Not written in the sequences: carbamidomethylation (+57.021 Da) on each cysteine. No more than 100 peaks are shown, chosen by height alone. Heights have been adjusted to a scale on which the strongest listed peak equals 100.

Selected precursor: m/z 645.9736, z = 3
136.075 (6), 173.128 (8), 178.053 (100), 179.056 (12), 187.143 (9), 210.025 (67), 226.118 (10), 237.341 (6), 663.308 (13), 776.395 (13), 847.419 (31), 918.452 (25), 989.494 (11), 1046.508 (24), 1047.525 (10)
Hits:
#1 YRLDDIAAAGPQTSESGNA - fairly confident, 90%
Mods: none | Monoisotopic mass: 1934.8970 Da | Error: +1.0 ppm | Matched intensity: 36% | Cleavages seen: 6 of 18 | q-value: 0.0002 | Source protein: Pyruvate dehydrogenase E1 component (aceE, A0A9R0NTZ8) | Residues: 913-931 | Organism: Amycolatopsis mediterranei | Observed mass: 1934.899 Da | Residues whose order the peaks leave open: Y1-D5, P11-A19
Marked peaks: b7 at 847.419, b8 at 918.452, b10 at 1046.508, b6 at 776.395, b5 at 663.308, b9 at 989.494, imm Y at 136.075

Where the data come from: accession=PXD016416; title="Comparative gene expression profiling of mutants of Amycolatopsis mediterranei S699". organism=Amycolatopsis mediterranei S699. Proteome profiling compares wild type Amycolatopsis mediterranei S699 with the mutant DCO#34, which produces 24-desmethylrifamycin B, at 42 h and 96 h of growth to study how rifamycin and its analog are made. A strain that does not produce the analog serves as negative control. Sample conditions: material: cells. Protease: trypsin. Mass spectrometer: Q Exactive.